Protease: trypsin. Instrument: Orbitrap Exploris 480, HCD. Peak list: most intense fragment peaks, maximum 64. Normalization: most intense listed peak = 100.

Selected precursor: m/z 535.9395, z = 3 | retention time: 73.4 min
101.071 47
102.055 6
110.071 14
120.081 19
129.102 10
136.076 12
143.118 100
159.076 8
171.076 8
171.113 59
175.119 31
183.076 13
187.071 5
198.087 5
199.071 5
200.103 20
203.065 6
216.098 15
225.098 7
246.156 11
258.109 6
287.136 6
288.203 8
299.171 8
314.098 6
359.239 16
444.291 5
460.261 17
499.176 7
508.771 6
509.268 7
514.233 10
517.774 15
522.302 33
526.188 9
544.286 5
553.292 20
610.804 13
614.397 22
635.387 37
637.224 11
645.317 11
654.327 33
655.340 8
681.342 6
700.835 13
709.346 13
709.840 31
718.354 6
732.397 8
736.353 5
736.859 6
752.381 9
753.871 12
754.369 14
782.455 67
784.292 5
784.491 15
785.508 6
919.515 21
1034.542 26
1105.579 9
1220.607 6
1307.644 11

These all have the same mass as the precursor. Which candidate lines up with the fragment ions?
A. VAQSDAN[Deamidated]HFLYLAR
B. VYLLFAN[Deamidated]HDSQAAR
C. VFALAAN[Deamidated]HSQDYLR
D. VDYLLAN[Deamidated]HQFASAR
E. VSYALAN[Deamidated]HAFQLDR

Option: A; peptide: VAQSDAN[Deamidated]HFLYLAR. For the b and y ions, the match counts are 20 for A, 4 for B, 3 for C, 3 for D and 2 for E.

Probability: 0.99
Interpreted peaks:
- y1, 175.119
- y2, 246.156
- y3, 359.239
- y4, 522.302
- y5, 635.387
- y6, 782.455
- y7, 919.515
- y7 2+, 460.261
- y8, 1034.542
- y8 2+, 517.774
- y9, 1105.579
- y9 2+, 553.292
- y10, 1220.607
- y10 2+, 610.804
- y11, 1307.644
- y11 2+, 654.327
- y12 2+, 718.354
- y13 2+, 753.871
- b2, 171.113
- b3, 299.171
- y11-H2O 2+, 645.317
- y12-H2O 2+, 709.346
- y12-NH3 2+, 709.840
- a2, 143.118
- internal DA-CO, 159.076
- internal DA, 187.071
- internal QS-H2O, 198.087
- internal AQ, 200.103
- internal SD, 203.065
- internal QS, 216.098
- internal AQS, 287.136
- imm Q, 101.071
- imm H, 110.071
- imm F, 120.081
- imm Y, 136.076
- y13 2+ isotope, 754.369